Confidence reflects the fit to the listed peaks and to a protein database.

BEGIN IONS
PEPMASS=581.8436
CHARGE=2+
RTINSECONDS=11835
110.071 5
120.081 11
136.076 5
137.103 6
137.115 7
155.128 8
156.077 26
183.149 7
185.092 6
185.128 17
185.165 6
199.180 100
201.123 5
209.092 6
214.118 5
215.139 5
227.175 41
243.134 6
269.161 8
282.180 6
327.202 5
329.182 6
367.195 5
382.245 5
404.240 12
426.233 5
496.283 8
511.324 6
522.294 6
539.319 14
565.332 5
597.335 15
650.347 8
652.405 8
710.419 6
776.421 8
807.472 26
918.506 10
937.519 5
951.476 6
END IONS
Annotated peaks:
156.077,y1
269.161,y2
382.245,y3
496.283,y4
597.335,y5
710.419,y6
807.472,y7
404.240,y7++
227.175,b2
918.506,y8-H2O
199.180,a2
215.139,internal LT
243.134,internal IE
329.182,internal LTN
426.233,internal PLTN
539.319,internal PLTNL
652.405,internal PLTNLI
110.071,immonium H
First choice: LIEPLTNLIH
Est. probability: 0.99
Other contenders: none in contention
Molecular formula: C54H91N13O15
Calculated monoisotopic mass: 1161.6758 Da
Mass error: -2.7 ppm
Matched intensity: 67%
Cleavages seen: 8 of 9
Source protein: AP-3 complex subunit delta-1 (AP3D1, O14617)
Protein positions: 259-268
Organism: Homo sapiens

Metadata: The analysed material came from Homo sapiens. Fragmentation mode: HCD.